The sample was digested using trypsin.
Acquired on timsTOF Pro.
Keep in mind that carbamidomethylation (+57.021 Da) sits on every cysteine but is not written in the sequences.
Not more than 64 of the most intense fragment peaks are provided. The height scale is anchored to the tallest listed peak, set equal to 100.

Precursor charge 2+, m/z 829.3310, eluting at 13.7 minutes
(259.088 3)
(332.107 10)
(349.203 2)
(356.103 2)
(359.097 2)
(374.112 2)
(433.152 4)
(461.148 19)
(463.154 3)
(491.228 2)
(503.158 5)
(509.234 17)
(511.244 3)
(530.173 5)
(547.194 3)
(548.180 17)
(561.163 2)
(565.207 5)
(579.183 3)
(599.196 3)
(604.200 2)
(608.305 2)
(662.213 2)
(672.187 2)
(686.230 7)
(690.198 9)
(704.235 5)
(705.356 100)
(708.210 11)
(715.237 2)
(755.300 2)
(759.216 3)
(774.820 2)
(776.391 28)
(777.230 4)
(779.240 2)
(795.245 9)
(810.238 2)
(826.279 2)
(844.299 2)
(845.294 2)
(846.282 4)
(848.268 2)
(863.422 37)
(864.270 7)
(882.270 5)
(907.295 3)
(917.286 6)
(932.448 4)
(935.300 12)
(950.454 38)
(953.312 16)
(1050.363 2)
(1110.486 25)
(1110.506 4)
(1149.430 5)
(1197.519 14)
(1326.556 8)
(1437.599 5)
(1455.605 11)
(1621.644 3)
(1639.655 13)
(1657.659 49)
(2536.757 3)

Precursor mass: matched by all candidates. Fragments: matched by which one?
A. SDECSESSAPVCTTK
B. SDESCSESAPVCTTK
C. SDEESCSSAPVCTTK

C, peptide SDEESCSSAPVCTTK.

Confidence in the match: high, 99%
Assignments: 349.20 -> y3+ +TTK, 509.23 -> y4+ +C, 608.31 -> y5+ +V, 705.36 -> y6+ +P, 776.39 -> y7+ +A, 863.42 -> y8+ +S, 950.45 -> y9+ +S, 1110.49 -> y10+ +C, 1197.52 -> y11+ +S, 1326.56 -> y12+ +E, 1455.61 -> y13+ +E, 332.11 -> b3+ +SDE, 461.15 -> b4+ +E, 548.18 -> b5+ +S, 708.21 -> b6+ +C, 795.25 -> b7+ +S, 882.27 -> b8+ +S, 953.31 -> b9+ +A, 1050.36 -> b10+ +P, 1149.43 -> b11+ +V, 491.23 -> y4-H2O+, 932.45 -> y9-H2O+, 1437.60 -> y13-H2O+, 530.17 -> b5-H2O+, 690.20 -> b6-H2O+, 777.23 -> b7-H2O+, 864.27 -> b8-H2O+, 935.30 -> b9-H2O+, 433.15 -> a4+, 1657.66 -> p+